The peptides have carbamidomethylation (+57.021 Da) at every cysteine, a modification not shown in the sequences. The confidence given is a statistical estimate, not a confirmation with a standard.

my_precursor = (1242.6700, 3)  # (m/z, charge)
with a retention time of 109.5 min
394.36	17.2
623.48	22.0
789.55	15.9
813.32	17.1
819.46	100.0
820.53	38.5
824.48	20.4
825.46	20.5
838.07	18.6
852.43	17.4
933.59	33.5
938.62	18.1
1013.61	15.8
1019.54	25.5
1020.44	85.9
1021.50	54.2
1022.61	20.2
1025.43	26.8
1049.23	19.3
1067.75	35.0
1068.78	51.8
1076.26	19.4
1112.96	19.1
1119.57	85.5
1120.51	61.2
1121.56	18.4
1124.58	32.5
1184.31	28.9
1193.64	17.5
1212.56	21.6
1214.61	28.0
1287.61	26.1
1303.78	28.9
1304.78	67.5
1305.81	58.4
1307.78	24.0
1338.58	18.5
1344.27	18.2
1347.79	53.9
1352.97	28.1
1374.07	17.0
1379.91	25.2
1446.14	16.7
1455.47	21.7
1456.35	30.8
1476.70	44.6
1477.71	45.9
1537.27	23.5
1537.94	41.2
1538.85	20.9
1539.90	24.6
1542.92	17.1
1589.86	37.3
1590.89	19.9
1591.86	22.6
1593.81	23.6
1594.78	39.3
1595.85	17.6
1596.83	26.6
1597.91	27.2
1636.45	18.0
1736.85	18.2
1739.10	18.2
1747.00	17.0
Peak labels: 394.36 y4+; 819.46 y8+; 820.53 y8+ isotope; 933.59 y9+; 938.62 b17++; 1020.44 y10+; 1021.50 y10+ isotope; 1068.78 b19++; 1119.57 y11+; 1120.51 y11+ isotope; 1212.56 y23++; 1303.78 b11+; 1347.79 y13+; 1476.70 y14+; 1477.71 y14+ isotope; 1537.94 b13+; 1538.85 b13+ isotope; 1589.86 y15+; 1590.89 y15+ isotope; 1594.78 b14+; 1595.85 b14+ isotope; 1736.85 y16+
Peptide: R[Label:13C(6)]LITK[Label:2H(4)]PQNLNDAYGPPSNFLEIDVSNPQTVGVGR[Label:13C(6)]
How sure: 90%
Modified residues: a heavy SILAC label on R1, a SILAC label on K5 and a heavy SILAC label on R34
Molecular formula: C151[13C]12H257[2H]4N47O52
Calculated monoisotopic mass: 3724.9877 Da
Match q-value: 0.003
Organism: Homo sapiens

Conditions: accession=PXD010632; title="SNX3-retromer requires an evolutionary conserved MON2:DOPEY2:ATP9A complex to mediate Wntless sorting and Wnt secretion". Sample species: Homo sapiens. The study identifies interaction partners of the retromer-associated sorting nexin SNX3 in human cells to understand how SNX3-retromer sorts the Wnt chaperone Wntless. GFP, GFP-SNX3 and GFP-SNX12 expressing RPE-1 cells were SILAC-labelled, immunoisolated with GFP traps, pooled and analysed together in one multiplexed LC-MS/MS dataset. Sample details: strain: RPE-1; material: cell lysate; extract: GFP nanotrap immunoprecipitation; silac channels: GFP (light), GFP-SNX3 (medium), GFP-SNX12 (heavy). Enzyme: trypsin. Data were collected with CID fragmentation on LTQ Orbitrap Velos. Fragment masses are of low resolution, good to about 0.5 m/z.